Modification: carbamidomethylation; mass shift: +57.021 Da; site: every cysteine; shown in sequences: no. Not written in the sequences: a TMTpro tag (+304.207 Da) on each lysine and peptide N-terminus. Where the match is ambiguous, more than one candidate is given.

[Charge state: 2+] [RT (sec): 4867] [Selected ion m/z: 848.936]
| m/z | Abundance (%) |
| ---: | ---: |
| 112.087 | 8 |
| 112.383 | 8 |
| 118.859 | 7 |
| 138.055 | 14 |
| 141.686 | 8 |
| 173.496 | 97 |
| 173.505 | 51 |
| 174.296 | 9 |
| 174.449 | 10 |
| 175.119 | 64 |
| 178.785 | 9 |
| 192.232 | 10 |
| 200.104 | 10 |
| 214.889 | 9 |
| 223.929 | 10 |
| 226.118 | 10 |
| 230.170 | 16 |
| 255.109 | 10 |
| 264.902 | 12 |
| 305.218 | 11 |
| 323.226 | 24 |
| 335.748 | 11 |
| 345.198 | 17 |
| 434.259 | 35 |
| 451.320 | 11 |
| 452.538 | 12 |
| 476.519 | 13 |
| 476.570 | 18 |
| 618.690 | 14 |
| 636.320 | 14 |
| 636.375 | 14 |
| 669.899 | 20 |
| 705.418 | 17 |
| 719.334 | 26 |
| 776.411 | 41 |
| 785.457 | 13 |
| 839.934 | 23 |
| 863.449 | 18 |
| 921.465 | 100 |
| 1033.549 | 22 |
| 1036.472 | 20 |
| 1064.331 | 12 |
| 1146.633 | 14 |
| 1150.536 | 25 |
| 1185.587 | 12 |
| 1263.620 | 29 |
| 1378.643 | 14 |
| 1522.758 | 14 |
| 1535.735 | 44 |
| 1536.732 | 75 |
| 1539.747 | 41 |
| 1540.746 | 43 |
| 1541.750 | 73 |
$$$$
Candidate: ELNDSVALSSSDR - 0.99
Calculated mass: 1695.8600 Da
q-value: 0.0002
Protein match: Nuclear pore complex protein Nup155 (Nup155, Q99P88)
Organism: Mus musculus
Explained peaks: imm. R-NH3 (112.087), y1 (175.119), b1 (434.259), b4 (776.411), precursor-H2O 2+ (839.934), b5 (863.449), y9 (921.465), b7 (1033.549), b8 (1146.633), y11 (1150.536), y12 (1263.620), b12 (1522.758)

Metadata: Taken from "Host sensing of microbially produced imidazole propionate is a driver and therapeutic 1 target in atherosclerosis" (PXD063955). Material from Mus musculus was analysed. For digestion, trypsin was used. Instrument and fragmentation method: Orbitrap Fusion, HCD.